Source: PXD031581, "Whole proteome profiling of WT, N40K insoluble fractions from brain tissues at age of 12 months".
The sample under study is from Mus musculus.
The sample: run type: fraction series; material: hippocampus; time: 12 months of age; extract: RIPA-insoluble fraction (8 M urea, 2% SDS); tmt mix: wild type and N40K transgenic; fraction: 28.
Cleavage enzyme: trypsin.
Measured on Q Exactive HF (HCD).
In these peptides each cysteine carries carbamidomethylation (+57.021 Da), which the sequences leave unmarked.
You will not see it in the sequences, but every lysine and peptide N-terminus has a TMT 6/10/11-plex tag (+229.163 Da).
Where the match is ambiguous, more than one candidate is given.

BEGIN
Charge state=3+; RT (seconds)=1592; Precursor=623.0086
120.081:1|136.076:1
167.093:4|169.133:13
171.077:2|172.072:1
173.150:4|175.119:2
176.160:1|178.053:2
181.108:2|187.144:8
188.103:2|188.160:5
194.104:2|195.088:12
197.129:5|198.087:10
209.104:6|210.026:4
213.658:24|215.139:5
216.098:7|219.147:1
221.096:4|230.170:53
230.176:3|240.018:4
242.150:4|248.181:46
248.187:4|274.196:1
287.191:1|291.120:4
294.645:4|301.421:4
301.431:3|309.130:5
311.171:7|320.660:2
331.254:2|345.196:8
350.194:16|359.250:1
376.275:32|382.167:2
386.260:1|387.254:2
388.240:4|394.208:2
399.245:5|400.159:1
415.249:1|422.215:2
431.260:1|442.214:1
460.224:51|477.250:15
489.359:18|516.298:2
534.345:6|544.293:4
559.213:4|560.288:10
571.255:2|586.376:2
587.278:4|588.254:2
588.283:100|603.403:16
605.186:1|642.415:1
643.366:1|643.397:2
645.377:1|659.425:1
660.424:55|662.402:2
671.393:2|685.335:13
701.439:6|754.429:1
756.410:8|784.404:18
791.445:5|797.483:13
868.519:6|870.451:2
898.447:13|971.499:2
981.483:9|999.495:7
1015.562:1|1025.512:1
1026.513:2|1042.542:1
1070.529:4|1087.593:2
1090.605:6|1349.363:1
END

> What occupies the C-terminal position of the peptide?
Lysine (K)

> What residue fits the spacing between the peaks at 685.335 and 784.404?
For a gap of 99.069, the match is valine (V), with residue mass 99.068.

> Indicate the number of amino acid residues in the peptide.
Residues: 13.

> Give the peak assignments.
167.093	internal-HG-CO
169.133	internal-PV-CO
172.072	internal-GN
181.108	internal-AH-CO
188.103	internal-NT-CO
195.088	internal-HG
197.129	internal-PV
198.087	internal-NT-H2O
209.104	internal-AH
216.098	internal-NT
230.170	intact tag
309.130	internal-HGN
311.171	internal-PVN
345.196	b1+
359.250	y1-NH3+
376.275	y1+
399.245	y5++
422.215	internal-HGNL
442.214	b2-H2O+
460.224	b2+
489.359	y2+
560.288	a3+
571.255	b3-NH3+
586.376	y3-NH3+
588.283	b3+
603.403	y3+
642.415	y4-H2O+
643.397	y4-NH3+
660.424	y4+
685.335	b4+
756.410	a5+
784.404	b5+
797.483	y5+
868.519	y6+
870.451	a6+
898.447	b6+
971.499	a7+
981.483	b7-H2O+
999.495	b7+
1042.542	a8+
1070.529	b8+

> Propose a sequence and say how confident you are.
DDQPVNTAHGNLK - 0.99

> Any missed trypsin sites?
None present.

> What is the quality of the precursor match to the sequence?
Calculation gives m/z 623.0073, hence an error of +2.1 ppm.